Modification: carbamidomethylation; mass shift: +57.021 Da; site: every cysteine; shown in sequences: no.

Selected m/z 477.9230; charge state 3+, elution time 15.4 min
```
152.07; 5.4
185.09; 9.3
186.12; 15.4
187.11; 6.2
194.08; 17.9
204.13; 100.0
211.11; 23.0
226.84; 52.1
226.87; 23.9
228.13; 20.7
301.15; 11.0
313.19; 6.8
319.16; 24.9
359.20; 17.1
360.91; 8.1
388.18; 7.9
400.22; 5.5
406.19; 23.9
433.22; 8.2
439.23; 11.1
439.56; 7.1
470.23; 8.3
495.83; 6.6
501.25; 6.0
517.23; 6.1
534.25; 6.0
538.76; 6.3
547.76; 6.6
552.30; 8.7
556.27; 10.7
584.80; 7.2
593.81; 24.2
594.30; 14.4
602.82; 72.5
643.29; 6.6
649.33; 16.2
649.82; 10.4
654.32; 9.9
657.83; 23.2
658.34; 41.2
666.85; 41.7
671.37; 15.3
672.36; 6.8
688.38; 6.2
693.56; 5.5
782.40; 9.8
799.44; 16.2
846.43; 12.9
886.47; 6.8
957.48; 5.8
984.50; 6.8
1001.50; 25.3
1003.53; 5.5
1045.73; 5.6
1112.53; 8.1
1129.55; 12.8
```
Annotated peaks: y2 204.13, y3 319.16, y4 406.19, y5 534.25, y8 846.43, y10++ 552.30, y11++ 602.82, y12++ 666.85, b2 228.13, y2-H2O 186.12, y2-NH3 187.11, y3-H2O 301.15, y4-H2O 388.18, y5-NH3 517.23, y11-H2O++ 593.81, y11-NH3++ 594.30, y12-H2O++ 657.83, y12-NH3++ 658.34, b2-NH3 211.11, int PS 185.09, int PSK 313.19, int TTR 359.20
Interpretation: VQTTRPSKQSN[+0.9840]GK
Probability correct: 99%
Mods: deamidation on N11 | Elemental formula: C58H102N20O22 | Precursor mass error: -0.4 ppm | Intensity explained: 58% | Bond coverage: 8 of 12 | Neutral mass: 1430.747 Da | Stretches of unproven order: T4-R5, P6-K8, G12-K13

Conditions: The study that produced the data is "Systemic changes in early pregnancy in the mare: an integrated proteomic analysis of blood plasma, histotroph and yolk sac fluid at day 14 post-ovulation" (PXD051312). This one is from Equus caballus. Recorded for this sample: health: non-pregnant; time: day 14 post-ovulation. Protein digestion was performed with trypsin. The data were collected using HCD fragmentation.